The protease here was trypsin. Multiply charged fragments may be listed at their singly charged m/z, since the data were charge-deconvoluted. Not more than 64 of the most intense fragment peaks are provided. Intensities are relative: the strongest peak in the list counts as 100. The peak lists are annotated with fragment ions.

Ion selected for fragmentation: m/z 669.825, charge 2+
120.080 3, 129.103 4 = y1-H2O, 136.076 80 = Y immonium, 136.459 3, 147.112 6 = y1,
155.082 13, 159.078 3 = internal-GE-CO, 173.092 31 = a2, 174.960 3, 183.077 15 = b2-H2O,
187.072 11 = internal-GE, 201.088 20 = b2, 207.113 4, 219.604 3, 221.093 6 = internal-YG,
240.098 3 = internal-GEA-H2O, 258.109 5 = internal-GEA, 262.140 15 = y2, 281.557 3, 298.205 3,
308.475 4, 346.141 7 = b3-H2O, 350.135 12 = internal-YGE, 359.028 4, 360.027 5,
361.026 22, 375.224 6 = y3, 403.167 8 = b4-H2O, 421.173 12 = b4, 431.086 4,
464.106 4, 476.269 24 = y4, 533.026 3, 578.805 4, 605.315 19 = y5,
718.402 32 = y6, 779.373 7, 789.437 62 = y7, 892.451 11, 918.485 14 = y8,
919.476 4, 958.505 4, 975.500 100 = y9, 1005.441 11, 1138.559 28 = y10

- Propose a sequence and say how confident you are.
  EAYGEALETLDK [almost certain, 99%]

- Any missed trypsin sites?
  There are none.

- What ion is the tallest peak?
  The peak at m/z 975.500 belongs to y9, i.e. the last 9 residues (GEALETLDK), charge 1+.